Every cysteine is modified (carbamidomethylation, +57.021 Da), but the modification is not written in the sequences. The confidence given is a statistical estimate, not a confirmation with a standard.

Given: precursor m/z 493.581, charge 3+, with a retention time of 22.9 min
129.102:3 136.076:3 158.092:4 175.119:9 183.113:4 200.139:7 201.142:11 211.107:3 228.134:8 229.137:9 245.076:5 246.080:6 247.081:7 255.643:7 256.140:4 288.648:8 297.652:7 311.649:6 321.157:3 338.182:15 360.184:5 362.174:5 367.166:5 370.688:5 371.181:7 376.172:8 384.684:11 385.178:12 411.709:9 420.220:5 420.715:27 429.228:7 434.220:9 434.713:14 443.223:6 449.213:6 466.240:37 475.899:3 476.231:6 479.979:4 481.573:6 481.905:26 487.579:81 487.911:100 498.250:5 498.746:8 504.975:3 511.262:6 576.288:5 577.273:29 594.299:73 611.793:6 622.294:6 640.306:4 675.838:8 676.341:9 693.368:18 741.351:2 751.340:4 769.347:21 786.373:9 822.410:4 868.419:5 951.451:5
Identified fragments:
* 136.08 = imm. Y
* 158.09 = y1-NH3
* 175.12 = y1
* 200.14 = internal VQ-CO
* 228.13 = internal VQ
* 245.08 = internal DE
* 255.64 = b4-H2O^2+
* 297.65 = y4^2+
* 321.16 = y2-NH3
* 338.18 = y2
* 384.68 = b6-H2O^2+
* 385.18 = b6-NH3^2+
* 411.71 = y6^2+
* 434.22 = b7-H2O^2+
* 434.71 = b7-NH3^2+
* 443.22 = b7^2+
* 449.21 = y3-NH3
* 466.24 = y3
* 476.23 = y7^2+
* 487.58 = prec-H2O^3+
* 487.91 = prec-NH3^3+
* 498.25 = b8-H2O^2+
* 511.26 = b4-NH3
* 576.29 = y4-H2O
* 577.27 = y4-NH3
* 594.30 = y4
* 611.79 = y9^2+
* 640.31 = b5-NH3
* 675.84 = y10^2+
* 676.34 = y5-NH3
* 693.37 = y5
* 769.35 = b6-NH3
* 786.37 = b6
* 822.41 = y6
* 868.42 = b7-NH3
* 951.45 = y7
What it could be:
1. QKRDEEVQQYR: 0.99
Mods: none
Cleavages seen: 9 of 10
From protein: Syncoilin (SYNC, Q9H7C4)
Location: 401-411
Protein's organism: Homo sapiens

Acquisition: The sample was prepared from Homo sapiens. The protease used was trypsin. Fragmentation type: HCD.